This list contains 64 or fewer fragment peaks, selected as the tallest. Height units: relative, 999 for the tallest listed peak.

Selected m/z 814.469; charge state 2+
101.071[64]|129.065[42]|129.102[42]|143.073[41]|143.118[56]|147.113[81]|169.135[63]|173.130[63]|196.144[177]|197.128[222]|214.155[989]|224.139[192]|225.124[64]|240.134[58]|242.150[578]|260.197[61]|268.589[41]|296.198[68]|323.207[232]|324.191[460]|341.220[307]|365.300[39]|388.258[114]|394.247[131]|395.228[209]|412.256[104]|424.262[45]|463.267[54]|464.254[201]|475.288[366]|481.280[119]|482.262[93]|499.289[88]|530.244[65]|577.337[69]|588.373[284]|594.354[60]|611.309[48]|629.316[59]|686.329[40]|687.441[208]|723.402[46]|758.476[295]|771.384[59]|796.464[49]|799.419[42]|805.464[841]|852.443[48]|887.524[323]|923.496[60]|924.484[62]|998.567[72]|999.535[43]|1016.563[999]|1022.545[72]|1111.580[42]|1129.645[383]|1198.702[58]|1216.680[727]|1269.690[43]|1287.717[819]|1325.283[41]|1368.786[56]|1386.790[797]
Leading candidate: QIVASIEEAVLSGALK (prob. 0.99)
Molecular formula: C72H126N18O24 | Explained intensity: 84% | Bonds covered: 13 of 15 | Protein: Transcriptional regulator, GntR family (Celly_2358, F0RGX2) | Protein's organism: Cellulophaga lytica | Residues the ladder does not order: Q1-I2, G13-A14
Peak annotations: 147.113 = y1 +K; 260.197 = y2 +L; 388.258 = y4 +GA; 475.288 = y5 +S; 588.373 = y6 +L; 687.441 = y7 +V; 758.476 = y8 +A; 887.524 = y9 +E; 1016.563 = y10 +E; 1129.645 = y11 +I; 1216.680 = y12 +S; 1287.717 = y13 +A; 1386.790 = y14 +V; 242.150 = b2 +QI; 341.220 = b3 +V; 412.256 = b4 +A; 499.289 = b5 +S; 129.102 = y1-H2O; 999.535 = y10-NH3; 1368.786 = y14-H2O; 224.139 = b2-H2O; 225.124 = b2-NH3; 323.207 = b3-H2O; 324.191 = b3-NH3; 394.247 = b4-H2O; 395.228 = b4-NH3; 481.280 = b5-H2O; 482.262 = b5-NH3; 723.402 = b7-H2O; 852.443 = b8-H2O; 1022.545 = b10-H2O; 101.071 = a1; 214.155 = a2; 805.464 = parent-H2O²⁺; 129.065 = internal GA

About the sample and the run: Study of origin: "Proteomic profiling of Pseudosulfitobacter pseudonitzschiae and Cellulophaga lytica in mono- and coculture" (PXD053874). The study covers Cellulophaga lytica and Pseudosulfitobacter pseudonitzschiae. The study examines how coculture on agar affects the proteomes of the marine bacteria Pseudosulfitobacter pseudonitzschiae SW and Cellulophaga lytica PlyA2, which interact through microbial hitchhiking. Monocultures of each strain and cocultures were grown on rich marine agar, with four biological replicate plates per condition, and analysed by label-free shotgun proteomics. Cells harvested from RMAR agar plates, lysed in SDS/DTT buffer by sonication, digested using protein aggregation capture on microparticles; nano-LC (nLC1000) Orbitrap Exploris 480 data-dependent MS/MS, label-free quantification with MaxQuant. Conditions of this sample: material: cells from agar colonies; medium: RMAR agar (1.2% agar). Digestion of the proteins employed trypsin. The measurements used Orbitrap Exploris 480 as the mass spectrometer and HCD for fragmentation.